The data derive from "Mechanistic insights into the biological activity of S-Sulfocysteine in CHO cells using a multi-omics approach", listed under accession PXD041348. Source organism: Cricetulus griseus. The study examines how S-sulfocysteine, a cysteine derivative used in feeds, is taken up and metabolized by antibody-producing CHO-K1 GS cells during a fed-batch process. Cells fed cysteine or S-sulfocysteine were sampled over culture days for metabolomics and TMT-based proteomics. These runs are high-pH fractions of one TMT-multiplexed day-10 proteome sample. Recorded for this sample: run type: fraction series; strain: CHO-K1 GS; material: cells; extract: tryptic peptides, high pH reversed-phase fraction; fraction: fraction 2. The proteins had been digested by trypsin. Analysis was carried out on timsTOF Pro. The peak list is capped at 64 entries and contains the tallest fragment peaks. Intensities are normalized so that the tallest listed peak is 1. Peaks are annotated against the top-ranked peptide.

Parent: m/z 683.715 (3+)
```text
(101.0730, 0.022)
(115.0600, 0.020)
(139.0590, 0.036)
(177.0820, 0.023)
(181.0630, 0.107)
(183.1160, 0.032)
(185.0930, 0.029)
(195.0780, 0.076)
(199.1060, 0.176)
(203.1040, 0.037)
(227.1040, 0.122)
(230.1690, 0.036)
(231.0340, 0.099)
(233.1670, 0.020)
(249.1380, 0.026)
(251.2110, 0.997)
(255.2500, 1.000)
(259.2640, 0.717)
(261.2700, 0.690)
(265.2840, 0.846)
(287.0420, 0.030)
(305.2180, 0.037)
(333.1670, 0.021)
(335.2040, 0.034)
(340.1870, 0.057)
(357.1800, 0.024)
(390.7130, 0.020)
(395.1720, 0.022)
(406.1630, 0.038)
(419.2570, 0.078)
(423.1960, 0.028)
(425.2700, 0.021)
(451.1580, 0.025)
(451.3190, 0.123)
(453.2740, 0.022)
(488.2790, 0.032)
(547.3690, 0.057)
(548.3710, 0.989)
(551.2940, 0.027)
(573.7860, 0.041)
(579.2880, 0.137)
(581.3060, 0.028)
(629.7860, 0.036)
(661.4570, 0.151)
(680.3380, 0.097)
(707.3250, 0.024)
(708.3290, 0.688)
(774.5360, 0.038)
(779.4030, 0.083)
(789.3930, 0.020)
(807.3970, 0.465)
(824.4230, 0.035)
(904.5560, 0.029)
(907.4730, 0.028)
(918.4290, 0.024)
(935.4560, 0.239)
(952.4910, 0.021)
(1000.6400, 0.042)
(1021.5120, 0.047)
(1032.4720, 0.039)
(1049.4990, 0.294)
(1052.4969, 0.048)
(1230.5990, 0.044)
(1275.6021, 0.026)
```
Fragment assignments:
451.3190,y1 +K(tmtpro)
548.3710,y2 +P
661.4570,y3 +L
774.5360,y4 +L
1000.6400,y6 +PE
419.2570,b1 +(tmtpro)-N
579.2880,b2 +C(cam)
708.3290,b3 +E
807.3970,b4 +V
935.4560,b5 +Q
1049.4990,b6 +N
1275.6021,b8 +PE
789.3930,b4-H2O
918.4290,b5-NH3
1032.4720,b6-NH3
551.2940,a2
680.3380,a3
779.4030,a4
340.1870,internal PEL
Putative IDs: {"(tmtpro)-NC(cam)EVQNPELLPK(tmtpro)": "99%"}
Theoretical neutral mass: 2048.1222 Da
Share of listed intensity explained: 38%
Residues whose order the peaks leave open: P7-E8